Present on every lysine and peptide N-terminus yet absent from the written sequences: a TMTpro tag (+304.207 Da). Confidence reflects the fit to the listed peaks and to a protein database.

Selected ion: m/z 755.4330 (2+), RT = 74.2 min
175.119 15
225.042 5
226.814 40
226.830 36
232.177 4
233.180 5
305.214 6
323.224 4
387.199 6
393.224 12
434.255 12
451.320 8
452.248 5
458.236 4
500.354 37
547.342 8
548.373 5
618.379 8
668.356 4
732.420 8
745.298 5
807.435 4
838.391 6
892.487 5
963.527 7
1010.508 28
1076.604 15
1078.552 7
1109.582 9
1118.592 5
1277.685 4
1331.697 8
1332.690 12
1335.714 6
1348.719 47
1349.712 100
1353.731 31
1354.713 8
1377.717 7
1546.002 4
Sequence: ELANYDVILR (0.99)
Modifications: only the fixed ones
Molecular formula: C62[13C]7H113N15[15N]2O20
Error: -0.6 ppm
Intensity explained: 29%
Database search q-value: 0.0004
Order not shown by the fragments: Y5-D6
Interpreted peaks: y4 (500.354), b6 (1010.508), y9 (1076.604), y1 (175.119), b1 (434.255), b7 (1109.582), b3 (618.379), b4 (732.420), b2 (547.342), y8 (963.527), tag ion (305.214), y7 (892.487)
Probable second peptide in the scan: QAAESVIDAFR [z=2] - y3 (393.224), y7 (807.435), y10 (1078.552), b8 (1118.592)

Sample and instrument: Enzyme: trypsin. Data acquired on Orbitrap Fusion Lumos.